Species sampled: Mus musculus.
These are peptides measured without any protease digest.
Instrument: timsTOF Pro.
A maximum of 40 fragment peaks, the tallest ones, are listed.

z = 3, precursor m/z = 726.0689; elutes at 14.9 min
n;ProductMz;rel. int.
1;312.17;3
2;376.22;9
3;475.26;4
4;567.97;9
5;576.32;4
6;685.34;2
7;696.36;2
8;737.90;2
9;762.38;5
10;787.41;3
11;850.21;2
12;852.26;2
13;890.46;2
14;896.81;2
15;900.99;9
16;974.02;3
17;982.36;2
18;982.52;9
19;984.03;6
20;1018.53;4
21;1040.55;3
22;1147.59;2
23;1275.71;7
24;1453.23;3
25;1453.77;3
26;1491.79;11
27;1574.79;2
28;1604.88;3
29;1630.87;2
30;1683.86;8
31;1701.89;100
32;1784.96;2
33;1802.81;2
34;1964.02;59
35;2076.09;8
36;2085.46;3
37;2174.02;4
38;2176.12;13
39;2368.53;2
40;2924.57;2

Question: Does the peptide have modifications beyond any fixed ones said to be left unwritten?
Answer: No, there is none to report.

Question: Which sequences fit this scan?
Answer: VIYVPLTDKEKQWSRWK - high

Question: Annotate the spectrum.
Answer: 376.22 = b3, 576.32 = y4, 890.46 = y6, 900.99 = y14++, 974.02 = y15-NH3++, 982.52 = y15++, 1147.59 = y8, 1275.71 = y9, 1491.79 = y11, 1683.86 = y13-H2O, 1701.89 = y13, 1964.02 = y15

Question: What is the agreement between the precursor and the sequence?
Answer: Calculation gives m/z 726.0686, hence an error of +0.4 ppm.

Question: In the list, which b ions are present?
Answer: b3.

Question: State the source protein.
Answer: Protein-L-isoaspartate(D-aspartate) O-methyltransferase (Pcmt1, P23506), residues 211 to 227.